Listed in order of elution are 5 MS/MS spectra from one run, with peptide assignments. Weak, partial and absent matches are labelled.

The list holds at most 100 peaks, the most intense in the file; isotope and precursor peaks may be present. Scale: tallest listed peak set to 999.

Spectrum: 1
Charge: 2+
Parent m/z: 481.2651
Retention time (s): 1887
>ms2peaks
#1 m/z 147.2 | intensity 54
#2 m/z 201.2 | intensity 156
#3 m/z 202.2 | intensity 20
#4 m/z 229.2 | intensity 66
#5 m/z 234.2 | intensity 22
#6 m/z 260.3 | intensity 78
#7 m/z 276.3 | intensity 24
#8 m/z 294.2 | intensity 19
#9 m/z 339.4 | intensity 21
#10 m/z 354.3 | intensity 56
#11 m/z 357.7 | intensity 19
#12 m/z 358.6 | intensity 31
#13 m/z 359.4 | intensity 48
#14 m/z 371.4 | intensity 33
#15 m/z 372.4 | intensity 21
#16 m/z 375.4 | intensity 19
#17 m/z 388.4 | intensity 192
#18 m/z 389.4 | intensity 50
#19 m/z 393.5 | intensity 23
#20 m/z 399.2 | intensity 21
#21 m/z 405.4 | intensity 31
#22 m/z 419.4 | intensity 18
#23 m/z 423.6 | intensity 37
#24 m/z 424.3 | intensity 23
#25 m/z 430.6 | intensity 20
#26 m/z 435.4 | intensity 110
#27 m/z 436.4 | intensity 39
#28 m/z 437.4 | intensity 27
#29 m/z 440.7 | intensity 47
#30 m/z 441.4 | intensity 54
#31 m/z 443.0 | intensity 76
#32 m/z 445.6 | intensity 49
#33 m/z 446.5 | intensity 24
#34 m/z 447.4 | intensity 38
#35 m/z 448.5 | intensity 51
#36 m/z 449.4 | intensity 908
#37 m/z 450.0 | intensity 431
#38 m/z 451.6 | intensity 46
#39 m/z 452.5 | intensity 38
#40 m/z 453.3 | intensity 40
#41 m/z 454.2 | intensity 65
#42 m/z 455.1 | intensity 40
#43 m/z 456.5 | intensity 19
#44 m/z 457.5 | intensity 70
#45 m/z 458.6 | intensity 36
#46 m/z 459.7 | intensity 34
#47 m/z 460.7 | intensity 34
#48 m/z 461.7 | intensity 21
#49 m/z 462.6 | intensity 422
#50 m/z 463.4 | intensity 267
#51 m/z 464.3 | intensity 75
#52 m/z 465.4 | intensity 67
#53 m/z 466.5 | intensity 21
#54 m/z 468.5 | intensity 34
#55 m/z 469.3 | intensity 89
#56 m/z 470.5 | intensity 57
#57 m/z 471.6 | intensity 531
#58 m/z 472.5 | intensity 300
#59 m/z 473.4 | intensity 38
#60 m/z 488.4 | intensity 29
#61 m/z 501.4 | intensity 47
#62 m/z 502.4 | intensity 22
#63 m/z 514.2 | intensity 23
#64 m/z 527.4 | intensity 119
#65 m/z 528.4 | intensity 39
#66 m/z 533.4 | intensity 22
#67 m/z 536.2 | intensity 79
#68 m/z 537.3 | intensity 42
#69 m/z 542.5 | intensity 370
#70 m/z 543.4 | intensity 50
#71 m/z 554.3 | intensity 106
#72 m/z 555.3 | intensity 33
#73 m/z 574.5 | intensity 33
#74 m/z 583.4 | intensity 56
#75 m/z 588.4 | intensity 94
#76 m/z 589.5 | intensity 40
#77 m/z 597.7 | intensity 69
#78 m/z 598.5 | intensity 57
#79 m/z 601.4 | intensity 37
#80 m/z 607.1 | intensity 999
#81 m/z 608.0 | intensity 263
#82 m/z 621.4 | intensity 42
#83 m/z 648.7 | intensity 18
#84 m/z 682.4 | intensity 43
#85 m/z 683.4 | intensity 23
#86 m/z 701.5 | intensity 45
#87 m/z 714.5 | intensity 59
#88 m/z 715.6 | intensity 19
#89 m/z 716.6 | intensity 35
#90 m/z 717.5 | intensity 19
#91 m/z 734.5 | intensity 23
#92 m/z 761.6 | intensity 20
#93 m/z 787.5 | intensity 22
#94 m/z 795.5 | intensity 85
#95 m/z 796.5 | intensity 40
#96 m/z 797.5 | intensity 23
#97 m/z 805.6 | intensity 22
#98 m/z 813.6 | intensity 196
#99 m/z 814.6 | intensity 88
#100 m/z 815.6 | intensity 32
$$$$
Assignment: unknown
Neutral mass: 960.516 Da

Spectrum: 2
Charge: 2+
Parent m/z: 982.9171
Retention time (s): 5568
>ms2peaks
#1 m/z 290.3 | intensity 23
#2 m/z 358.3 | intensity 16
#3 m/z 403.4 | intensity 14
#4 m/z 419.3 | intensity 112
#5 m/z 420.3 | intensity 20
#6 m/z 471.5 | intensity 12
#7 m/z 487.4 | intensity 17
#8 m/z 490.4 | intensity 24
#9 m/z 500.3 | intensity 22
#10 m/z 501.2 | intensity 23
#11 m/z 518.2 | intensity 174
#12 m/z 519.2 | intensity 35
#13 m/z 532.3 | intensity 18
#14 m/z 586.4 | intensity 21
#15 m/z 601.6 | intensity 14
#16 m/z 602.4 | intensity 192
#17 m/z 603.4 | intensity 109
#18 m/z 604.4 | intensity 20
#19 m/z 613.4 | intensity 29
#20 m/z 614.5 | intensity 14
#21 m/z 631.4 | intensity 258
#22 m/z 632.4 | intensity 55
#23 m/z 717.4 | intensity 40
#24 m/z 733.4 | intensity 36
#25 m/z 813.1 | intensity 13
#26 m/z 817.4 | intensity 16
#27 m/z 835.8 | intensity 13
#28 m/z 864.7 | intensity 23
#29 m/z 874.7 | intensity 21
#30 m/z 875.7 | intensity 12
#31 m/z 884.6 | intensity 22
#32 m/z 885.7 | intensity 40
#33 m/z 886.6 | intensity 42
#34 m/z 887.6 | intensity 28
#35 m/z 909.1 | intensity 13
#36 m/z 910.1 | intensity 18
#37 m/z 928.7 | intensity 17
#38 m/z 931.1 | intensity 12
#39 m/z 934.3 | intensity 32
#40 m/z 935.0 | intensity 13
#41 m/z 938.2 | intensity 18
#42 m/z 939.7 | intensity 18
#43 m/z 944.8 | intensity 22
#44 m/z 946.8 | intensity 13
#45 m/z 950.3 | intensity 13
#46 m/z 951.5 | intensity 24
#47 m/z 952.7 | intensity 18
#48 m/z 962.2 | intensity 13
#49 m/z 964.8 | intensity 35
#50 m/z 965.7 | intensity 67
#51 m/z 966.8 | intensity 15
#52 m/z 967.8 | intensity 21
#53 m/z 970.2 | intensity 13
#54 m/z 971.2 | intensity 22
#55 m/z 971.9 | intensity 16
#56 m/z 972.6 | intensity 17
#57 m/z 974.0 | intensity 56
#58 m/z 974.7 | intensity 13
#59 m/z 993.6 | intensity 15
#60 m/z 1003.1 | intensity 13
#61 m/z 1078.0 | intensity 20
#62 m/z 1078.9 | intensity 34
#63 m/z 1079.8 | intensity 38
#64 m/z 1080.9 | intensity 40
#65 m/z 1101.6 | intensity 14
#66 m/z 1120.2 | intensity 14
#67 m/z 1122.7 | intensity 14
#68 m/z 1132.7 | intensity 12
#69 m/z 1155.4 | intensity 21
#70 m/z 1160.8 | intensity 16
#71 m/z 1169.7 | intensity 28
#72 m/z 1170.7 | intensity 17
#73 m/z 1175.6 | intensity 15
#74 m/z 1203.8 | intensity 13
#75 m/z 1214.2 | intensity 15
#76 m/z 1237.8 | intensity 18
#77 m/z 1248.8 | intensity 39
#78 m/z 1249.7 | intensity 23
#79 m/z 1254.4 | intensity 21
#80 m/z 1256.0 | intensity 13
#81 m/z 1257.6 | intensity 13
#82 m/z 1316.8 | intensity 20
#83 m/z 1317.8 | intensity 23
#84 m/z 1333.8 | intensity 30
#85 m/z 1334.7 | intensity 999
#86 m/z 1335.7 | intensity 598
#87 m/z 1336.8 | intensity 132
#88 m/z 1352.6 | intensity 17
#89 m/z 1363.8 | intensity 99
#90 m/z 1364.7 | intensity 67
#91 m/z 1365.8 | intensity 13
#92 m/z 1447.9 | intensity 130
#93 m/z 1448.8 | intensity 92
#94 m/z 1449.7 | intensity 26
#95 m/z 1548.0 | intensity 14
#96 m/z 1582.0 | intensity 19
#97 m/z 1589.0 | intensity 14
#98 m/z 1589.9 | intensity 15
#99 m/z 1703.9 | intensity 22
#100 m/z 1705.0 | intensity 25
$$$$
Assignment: none found
Neutral mass: 1963.820 Da

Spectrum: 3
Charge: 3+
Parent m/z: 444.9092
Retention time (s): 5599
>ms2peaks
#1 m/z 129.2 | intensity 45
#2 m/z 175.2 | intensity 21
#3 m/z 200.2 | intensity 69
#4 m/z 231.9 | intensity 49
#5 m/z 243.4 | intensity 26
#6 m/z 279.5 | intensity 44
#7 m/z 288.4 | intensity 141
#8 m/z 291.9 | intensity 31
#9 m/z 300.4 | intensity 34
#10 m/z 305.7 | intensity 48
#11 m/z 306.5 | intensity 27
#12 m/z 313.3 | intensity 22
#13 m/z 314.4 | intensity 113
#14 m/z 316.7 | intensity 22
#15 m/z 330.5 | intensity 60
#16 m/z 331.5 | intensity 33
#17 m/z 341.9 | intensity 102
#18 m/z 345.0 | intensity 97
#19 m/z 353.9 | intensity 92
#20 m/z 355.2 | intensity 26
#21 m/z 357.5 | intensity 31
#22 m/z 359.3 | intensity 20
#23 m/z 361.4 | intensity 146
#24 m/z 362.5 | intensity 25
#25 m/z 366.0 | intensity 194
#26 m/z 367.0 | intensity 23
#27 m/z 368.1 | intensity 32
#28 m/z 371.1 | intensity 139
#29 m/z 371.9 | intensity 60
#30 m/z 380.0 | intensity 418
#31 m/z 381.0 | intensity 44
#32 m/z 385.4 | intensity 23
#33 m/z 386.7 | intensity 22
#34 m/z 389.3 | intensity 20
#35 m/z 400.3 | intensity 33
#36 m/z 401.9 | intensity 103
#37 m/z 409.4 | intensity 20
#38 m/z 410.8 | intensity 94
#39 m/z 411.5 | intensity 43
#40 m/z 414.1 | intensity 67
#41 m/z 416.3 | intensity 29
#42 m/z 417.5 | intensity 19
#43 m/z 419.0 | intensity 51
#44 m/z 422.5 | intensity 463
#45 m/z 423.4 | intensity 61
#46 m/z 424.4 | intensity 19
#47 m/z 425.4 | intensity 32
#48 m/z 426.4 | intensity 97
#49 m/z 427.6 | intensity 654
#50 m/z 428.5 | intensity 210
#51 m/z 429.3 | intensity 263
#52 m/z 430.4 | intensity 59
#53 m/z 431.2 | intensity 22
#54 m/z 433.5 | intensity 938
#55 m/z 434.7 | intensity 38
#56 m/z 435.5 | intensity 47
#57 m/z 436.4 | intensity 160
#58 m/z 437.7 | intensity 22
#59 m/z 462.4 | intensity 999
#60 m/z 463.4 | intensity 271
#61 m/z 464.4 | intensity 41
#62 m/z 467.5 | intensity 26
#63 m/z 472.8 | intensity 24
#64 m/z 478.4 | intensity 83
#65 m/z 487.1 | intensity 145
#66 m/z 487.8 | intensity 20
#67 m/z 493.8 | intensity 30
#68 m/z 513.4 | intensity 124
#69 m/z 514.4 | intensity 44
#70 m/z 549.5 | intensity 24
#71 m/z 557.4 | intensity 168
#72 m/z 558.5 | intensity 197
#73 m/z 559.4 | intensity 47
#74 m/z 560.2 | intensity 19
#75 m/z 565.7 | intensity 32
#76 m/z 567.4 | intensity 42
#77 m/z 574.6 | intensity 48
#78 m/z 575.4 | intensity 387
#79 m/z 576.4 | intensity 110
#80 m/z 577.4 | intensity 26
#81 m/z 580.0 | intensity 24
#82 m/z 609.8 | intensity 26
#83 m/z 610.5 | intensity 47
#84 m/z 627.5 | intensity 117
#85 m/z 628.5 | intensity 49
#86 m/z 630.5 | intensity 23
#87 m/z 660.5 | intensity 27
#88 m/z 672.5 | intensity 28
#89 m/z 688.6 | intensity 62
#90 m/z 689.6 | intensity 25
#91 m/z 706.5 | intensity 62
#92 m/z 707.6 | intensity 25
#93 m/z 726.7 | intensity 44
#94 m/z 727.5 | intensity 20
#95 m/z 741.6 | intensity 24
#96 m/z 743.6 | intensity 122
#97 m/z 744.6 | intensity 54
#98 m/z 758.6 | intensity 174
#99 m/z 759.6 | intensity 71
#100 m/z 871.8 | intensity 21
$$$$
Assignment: AKEALNMLTWR, 0.99
PTMs: none
Mass error: +2.8 ppm
Share of listed intensity explained: 53%
Cleavages seen: 8 of 10
Neutral mass: 1331.706 Da
Annotated peaks: 175.2 y1+ | 200.2 b2+ | 288.4 y4++ | 314.4 b6++ | 345.0 y5-H2O++ | 353.9 y5++ | 361.4 y2+ | 362.5 y2+ M+1 | 380.0 b7++ | 400.3 b4+ | 401.9 y6-H2O++ | 410.8 y6++ | 427.6 b8-H2O++ | 436.4 b8++ | 462.4 y3+ | 463.4 y3+ M+1 | 487.1 b9++ | 513.4 b5+ | 514.4 b5+ M+1 | 557.4 y4-H2O+ | 558.5 y9-H2O++ or y4-NH3+ | 567.4 y9++ | 575.4 y4+ | 576.4 y4+ M+1 | 627.5 b6+ | 628.5 b6+ M+1 | 706.5 y5+ | 707.6 y5+ M+1 | 758.6 b7+ | 759.6 b7+ M+1

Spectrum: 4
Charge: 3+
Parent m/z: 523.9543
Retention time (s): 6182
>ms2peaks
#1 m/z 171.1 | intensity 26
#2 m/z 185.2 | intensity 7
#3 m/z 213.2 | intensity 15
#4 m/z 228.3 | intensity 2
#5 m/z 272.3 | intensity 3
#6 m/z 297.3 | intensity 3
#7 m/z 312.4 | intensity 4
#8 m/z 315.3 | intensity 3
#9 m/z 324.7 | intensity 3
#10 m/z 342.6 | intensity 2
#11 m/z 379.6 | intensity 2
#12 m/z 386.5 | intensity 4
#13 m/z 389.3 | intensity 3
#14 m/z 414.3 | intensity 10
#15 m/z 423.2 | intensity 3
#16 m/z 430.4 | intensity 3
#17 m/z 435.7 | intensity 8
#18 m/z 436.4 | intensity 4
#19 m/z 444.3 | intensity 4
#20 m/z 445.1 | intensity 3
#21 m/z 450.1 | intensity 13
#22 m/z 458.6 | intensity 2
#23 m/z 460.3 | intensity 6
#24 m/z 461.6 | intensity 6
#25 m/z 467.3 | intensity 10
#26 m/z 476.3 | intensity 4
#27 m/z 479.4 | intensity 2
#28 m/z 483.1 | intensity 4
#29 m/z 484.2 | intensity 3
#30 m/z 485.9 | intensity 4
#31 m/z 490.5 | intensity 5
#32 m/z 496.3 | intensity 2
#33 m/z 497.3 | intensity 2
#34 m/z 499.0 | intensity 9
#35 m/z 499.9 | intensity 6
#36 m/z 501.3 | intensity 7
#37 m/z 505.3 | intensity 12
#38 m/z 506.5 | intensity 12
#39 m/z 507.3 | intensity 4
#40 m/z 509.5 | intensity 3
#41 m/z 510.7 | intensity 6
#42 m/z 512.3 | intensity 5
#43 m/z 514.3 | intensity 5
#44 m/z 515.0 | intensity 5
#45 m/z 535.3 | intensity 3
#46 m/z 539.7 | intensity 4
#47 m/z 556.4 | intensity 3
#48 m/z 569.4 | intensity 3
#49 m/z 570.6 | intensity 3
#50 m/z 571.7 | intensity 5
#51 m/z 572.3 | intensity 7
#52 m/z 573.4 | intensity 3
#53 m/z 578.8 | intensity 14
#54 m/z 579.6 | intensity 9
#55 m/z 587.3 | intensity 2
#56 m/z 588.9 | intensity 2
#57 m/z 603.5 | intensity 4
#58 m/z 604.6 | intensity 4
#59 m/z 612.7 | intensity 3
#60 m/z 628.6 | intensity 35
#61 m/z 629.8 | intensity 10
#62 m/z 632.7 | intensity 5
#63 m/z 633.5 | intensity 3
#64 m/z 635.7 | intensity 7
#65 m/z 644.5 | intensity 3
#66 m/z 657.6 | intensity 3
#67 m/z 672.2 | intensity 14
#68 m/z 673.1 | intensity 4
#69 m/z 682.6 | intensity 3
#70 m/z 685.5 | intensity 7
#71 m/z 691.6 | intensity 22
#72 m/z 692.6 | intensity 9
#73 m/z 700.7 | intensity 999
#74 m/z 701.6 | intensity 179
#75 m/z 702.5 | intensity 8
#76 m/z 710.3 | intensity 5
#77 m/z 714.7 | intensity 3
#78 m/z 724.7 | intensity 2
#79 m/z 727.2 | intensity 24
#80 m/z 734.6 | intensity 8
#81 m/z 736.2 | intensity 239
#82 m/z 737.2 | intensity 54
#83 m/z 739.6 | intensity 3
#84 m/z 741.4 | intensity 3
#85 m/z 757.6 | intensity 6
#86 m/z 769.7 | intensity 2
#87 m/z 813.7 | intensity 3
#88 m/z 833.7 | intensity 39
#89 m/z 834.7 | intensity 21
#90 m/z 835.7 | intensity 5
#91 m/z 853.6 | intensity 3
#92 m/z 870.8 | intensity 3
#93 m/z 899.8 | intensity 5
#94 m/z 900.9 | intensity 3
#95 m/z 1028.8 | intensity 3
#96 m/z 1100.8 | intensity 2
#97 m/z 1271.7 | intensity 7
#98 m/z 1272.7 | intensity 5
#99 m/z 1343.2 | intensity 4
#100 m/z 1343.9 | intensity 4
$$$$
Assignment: WQQQELIAELRR, 0.60
Neutral mass: 1568.841 Da
Annotated peaks: 628.6 y10++ | 700.7 b5+ | 701.6 b5+ M+1

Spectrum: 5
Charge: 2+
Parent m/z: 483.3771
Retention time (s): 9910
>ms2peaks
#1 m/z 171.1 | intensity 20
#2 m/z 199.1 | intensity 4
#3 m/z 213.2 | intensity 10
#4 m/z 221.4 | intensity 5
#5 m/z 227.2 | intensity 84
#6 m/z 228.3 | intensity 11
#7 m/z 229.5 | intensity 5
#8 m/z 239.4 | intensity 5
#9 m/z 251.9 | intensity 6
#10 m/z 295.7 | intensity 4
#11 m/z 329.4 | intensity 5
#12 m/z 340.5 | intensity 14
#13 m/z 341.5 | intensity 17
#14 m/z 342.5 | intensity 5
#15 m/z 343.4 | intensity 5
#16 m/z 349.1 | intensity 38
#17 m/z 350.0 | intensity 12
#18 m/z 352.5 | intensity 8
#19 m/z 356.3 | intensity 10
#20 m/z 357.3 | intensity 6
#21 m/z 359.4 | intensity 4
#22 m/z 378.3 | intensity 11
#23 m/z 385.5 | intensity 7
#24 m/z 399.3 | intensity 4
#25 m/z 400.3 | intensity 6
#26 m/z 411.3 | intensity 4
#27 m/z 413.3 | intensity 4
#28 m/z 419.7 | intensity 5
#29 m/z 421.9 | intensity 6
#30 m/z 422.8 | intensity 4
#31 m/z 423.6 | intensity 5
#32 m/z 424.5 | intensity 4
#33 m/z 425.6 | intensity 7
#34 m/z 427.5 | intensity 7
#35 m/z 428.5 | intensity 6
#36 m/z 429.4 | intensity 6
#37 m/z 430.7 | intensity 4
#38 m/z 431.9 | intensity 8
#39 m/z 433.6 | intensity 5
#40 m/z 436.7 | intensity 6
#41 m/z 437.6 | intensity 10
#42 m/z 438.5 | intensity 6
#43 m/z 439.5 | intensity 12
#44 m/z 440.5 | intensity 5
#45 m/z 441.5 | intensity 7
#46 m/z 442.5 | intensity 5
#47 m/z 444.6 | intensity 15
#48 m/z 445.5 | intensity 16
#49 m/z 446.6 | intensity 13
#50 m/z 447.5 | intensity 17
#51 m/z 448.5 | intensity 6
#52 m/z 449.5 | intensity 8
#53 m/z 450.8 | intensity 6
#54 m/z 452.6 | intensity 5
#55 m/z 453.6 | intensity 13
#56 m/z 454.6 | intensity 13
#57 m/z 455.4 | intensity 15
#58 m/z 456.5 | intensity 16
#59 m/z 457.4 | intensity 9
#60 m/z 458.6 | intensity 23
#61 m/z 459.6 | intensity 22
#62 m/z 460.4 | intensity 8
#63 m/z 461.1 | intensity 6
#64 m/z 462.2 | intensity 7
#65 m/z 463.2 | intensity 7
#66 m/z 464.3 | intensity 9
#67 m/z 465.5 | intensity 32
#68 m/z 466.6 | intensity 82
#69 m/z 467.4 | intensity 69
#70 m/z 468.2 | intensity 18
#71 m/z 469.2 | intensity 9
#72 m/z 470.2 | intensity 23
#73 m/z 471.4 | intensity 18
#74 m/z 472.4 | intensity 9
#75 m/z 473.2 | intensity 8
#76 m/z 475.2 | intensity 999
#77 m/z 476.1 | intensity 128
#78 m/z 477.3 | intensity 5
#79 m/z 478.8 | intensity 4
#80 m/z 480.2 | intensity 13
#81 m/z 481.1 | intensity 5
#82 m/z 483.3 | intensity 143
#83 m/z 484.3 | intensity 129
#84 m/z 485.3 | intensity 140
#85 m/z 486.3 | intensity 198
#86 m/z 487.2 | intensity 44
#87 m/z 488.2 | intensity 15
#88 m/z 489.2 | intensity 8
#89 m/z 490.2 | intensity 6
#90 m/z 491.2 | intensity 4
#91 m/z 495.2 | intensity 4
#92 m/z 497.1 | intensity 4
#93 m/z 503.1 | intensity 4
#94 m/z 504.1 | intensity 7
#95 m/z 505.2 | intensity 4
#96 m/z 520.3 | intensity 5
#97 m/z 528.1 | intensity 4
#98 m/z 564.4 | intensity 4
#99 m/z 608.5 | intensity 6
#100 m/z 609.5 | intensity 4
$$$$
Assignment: unknown
Neutral mass: 964.740 Da

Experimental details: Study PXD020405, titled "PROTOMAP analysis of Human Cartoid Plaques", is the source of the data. Organism(s): Homo sapiens. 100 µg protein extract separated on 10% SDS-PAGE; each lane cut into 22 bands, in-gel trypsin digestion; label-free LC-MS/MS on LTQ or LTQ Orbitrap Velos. Experimental condition: material: carotid atherosclerotic plaque tissue; clinical group: carotid atherosclerosis; method: SDS-PAGE in-gel tryptic digest, label-free LC-MS/MS; fraction: gel band 2. Proteins were cut into peptides with trypsin. Fragmentation technique: CID. Fragment masses are of low resolution, good to about 0.5 m/z.